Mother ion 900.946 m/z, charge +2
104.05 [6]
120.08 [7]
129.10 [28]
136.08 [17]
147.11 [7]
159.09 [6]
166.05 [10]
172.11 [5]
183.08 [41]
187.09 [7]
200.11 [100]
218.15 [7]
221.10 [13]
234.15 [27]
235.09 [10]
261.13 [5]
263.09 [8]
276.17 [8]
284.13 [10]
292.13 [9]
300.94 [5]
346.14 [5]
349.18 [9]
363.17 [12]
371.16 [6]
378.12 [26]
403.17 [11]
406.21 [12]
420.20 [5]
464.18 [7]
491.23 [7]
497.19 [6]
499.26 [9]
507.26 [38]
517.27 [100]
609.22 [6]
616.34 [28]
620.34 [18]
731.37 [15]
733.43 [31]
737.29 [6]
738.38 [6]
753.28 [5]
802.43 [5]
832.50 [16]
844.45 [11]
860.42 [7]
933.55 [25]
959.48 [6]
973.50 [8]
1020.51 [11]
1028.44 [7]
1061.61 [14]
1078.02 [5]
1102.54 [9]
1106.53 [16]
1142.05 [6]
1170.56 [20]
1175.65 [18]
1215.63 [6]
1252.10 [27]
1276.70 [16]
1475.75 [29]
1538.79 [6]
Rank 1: MMDFTNQTVLITGSSR
Confidence: 0.99
Alternative assignments: none close
Monoisotopic mass: 1799.8546 Da | Explained intensity: 26% | Backbone bonds with an ion: 11 of 15 | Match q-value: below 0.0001 | Neutral mass: 1799.877 Da
Interpreted peaks:
m/z 104.05: immonium M
m/z 120.08: immonium F
m/z 235.09: a2
m/z 263.09: b2
m/z 378.12: b3
m/z 406.21: y4
m/z 507.26: y5
m/z 620.34: y6
m/z 733.43: y7
m/z 832.50: y8
m/z 933.55: y9
m/z 1061.61: y10
m/z 1175.65: y11
m/z 1276.70: y12
m/z 1538.79: y14
Probably mixed in: AQYGAGDSSDFKPYLEELDVPADSK/3 at m/z 901.43, with y1 147.11, b2 200.11, y2 234.15, b3 363.17, b4 420.20, b5 491.23, y5 517.27, y6 616.34, y7 731.37, y8 844.45, y9 973.50, y10 1102.54, y11 1215.63, y13 1475.75

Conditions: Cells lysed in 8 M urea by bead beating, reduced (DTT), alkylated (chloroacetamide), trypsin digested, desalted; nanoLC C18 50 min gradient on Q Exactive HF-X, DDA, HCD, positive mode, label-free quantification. Sample details: material: bacterial cells; medium: meat simulation medium; time: exponential growth phase. The enzyme used for digestion was trypsin. Spectra from Q Exactive HF-X, fragmentation method HCD.